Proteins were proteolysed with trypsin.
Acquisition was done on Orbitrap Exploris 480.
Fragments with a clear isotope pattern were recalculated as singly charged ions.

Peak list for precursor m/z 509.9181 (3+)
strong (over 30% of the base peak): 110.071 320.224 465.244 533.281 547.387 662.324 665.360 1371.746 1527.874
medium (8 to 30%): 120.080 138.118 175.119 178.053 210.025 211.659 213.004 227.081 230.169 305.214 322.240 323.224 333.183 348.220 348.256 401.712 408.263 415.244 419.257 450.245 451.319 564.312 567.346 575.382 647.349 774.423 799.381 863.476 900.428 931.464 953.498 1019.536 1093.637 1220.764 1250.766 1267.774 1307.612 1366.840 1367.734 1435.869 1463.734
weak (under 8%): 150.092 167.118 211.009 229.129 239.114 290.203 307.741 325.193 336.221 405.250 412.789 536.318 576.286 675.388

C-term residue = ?
Arginine [R].

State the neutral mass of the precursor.
1526.732 Da [(m/z − 1.00728) × 3].

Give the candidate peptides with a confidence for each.
(tmtpro)-C(cam)VTHEM(ox)GFAR
Estimated confidence: high, 99%
Competing matches: -

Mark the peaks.
110.07 immonium H, 120.08 immonium F, 175.12 y1, 229.13 y2-17, 305.21 tag ion, 401.71 b4(2+), 450.25 y4, 465.24 b1, 533.28 y5-64, 536.32 a2, 564.31 b2, 647.35 b3-18, 662.32 y6-64, 665.36 b3, 799.38 y7-64, 900.43 y8-64, 931.46 b5